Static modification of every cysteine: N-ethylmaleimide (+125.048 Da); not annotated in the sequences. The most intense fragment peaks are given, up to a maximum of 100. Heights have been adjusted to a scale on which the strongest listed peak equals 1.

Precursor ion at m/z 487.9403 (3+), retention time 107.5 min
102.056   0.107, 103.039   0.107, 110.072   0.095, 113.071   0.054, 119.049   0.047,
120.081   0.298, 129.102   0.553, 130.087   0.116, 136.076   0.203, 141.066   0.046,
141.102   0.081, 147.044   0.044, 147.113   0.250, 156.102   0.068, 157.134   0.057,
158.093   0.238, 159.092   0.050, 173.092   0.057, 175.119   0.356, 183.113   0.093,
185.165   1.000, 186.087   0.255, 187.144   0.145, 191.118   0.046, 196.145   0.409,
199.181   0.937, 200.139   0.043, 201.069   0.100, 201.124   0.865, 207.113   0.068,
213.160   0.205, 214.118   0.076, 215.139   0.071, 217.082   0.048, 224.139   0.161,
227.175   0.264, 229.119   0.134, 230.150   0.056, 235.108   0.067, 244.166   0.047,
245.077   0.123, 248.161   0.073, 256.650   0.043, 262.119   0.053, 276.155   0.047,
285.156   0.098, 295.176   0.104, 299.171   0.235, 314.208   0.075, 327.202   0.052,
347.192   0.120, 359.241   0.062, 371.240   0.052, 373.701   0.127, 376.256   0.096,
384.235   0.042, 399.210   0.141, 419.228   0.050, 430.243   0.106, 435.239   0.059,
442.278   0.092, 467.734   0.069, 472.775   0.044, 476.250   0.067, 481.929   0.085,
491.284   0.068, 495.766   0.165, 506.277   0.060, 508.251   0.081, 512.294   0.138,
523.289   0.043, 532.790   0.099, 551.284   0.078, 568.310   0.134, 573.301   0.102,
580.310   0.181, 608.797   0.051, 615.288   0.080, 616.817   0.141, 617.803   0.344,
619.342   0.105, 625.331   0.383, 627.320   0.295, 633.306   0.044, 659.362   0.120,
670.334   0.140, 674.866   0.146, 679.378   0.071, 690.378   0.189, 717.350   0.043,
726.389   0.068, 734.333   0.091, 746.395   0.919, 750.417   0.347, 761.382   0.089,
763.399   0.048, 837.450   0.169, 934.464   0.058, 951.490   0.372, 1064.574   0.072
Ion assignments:
147.113 → y1
248.161 → y2
376.256 → y3
491.284 → y4
619.342 → y5
690.378 → y6
837.450 → y7
419.228 → y7^2+
951.490 → y8
476.250 → y8^2+
1064.574 → y9
532.790 → y9^2+
568.310 → y10^2+
625.331 → y11^2+
674.866 → y12^2+
213.160 → b2
327.202 → b3
129.102 → y1-H2O
130.087 → y1-NH3
230.150 → y2-H2O
934.464 → y8-NH3
467.734 → y8-NH3^2+
616.817 → y11-NH3^2+
185.165 → a2
285.156 → internal VNA
299.171 → internal NAL
120.081 → F immonium
Best candidate: LVNALNFAQDKTK [0.99]
Modified residues: none
Calculated mass: 1460.7987 Da
Precursor error: +0.2 ppm
Intensity explained: 33%
Cleavages seen: 12 of 12
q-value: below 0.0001
Neutral mass: 1460.799 Da
Stretches of unproven order: none

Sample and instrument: The sample originates from Drosophila melanogaster. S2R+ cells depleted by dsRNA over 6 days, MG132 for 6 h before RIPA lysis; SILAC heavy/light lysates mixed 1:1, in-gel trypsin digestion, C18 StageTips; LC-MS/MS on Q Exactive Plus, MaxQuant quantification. Sample details: strain: S2R+; material: cells; genotype: control knockdown (lacZ dsRNA). Proteolysis: trypsin. Peptides were fragmented with HCD and the spectra were recorded on Q Exactive Plus.